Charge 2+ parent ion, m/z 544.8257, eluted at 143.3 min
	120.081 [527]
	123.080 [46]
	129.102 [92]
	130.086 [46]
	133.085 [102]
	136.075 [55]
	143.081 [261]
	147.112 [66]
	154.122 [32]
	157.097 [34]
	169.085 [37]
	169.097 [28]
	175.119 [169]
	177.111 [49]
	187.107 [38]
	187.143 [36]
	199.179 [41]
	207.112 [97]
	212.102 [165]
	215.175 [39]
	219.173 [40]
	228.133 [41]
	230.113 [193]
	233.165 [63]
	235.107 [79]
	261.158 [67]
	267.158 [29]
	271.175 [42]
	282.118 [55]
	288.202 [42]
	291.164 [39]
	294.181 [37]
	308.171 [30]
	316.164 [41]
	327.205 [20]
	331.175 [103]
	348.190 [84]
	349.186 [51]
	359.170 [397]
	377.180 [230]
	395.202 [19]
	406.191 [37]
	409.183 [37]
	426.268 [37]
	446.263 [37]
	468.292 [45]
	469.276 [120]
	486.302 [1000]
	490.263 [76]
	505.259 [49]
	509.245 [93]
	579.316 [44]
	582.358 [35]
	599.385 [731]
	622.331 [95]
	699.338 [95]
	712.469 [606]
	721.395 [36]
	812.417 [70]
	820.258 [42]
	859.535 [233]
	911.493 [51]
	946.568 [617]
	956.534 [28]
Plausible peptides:
1) (carb)-VSFLLPTLR | 0.99
Mods: carbamylation on the N-terminus
Calculated monoisotopic mass: 1087.6390 Da
Explained intensity: 75%
Bond coverage: 7 of 8
Peak identities: [(120.081, "immonium F"), (143.081, "b(1)"), (175.119, "y(1)"), (207.112, "internal SF-CO"), (212.102, "b(2)-H2O"), (230.113, "b(2)"), (233.165, "internal FL-CO"), (235.107, "internal SF"), (261.158, "internal FL"), (271.175, "y(2)-NH3"), (288.202, "y(2)"), (348.190, "internal SFL"), (349.186, "a(3)"), (359.170, "b(3)-H2O"), (377.180, "b(3)"), (468.292, "y(4)-H2O"), (469.276, "y(4)-NH3"), (486.302, "y(4)"), (490.263, "b(4)"), (582.358, "y(5)-NH3"), (599.385, "y(5)"), (712.469, "y(6)"), (859.535, "y(7)"), (946.568, "y(8)")]

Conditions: The sample comes from Homo sapiens. Conditions of this sample: run type: fraction series; strain: HEK293; material: cells; dose: 1 mg peptide; fraction: 04. Proteins were cut into peptides with trypsin. Fragmentation technique: HCD.